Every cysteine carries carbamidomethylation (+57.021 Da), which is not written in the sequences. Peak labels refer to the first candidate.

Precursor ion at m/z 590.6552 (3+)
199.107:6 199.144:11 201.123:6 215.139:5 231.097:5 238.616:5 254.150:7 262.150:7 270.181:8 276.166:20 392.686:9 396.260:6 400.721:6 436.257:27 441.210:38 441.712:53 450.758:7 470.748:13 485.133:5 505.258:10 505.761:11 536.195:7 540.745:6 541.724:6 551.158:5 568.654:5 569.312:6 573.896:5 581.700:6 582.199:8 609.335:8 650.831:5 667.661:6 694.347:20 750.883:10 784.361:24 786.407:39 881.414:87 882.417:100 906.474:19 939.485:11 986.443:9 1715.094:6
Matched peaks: 199.144 (b2); 270.181 (b3); 650.831 (y12^2); 694.347 (y13^2); 750.883 (y14^2); 786.407 (y15^2)
Top hit: VVAISGEGELVDQAARR
Confidence: fairly high
Chemical formula: C74H128N24O26; Theoretical neutral mass: 1768.9432 Da; Error: +0.3 ppm; Matched intensity: 14%; Cleavages seen: 4 of 16; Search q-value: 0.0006; From protein: Calcium-channel protein CCH1 (CTHT_0010090, G0S0I0); Taxon: Chaetomium thermophilum

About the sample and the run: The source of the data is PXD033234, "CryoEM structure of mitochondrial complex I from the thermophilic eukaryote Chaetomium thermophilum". The sample originates from Thermochaetoides thermophila. Experimental condition: material: purified mitochondrial complex I. Proteins were digested with trypsin. Instrument and fragmentation method: Orbitrap Fusion Lumos, HCD.